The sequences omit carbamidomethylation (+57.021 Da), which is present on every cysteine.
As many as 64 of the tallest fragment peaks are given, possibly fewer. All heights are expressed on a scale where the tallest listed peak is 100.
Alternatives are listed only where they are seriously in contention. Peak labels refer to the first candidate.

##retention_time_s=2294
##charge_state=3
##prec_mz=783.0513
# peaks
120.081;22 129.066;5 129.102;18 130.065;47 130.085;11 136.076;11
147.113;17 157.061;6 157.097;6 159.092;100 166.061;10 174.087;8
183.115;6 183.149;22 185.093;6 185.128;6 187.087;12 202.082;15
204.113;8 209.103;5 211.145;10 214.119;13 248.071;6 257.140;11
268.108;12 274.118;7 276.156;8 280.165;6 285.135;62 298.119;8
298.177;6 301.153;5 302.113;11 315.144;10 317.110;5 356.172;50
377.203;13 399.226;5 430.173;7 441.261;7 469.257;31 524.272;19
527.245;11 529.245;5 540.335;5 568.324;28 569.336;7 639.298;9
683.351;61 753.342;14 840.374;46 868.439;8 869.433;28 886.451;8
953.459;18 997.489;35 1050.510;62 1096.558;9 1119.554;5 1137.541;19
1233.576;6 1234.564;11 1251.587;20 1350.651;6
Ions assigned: 147.11 is y1; 276.16 is y2; 377.20 is y3; 524.27 is y4; 639.30 is y5; 753.34 is y6; 840.37 is y7; 953.46 is y8; 1050.51 is y9; 1137.54 is y10; 1251.59 is y11; 1350.65 is y12; 285.14 is b2; 356.17 is b3; 469.26 is b4; 568.32 is b5; 683.35 is b6; 869.43 is b7; 997.49 is b8; 1096.56 is b9; 129.10 is y1-18; 130.09 is y1-17; 1233.58 is y11-18; 1234.56 is y11-17; 257.14 is a2; 441.26 is a4; 157.10 is int SP-28; 174.09 is int NS-28; 183.15 is int PL-28; 185.09 is int SP; 185.13 is int AI; 202.08 is int NS; 209.10 is int HA; 211.15 is int PL; 214.12 is int VN; 274.12 is int DW-28; 280.17 is int SPL-18; 298.18 is int SPL; 301.15 is int VNS; 302.11 is int DW; 315.14 is int WQ; 317.11 is int SND; 399.23 is int AIVD; 430.17 is int DWQ; 527.25 is int PLSND; 120.08 is immonium F; 159.09 is immonium W
Rank 1: FHAIVDWQVNSPLSNDFTEK, confident
Modifications: none
Calculated mass: 2346.1281 Da
Mass error: +1.7 ppm
Share of listed intensity explained: 84%
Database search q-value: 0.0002
Neutral mass: 2346.132 Da

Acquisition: The proteins were cleaved with trypsin. The peptide ions were fragmented by HCD; the mass spectrometer was Q Exactive HF.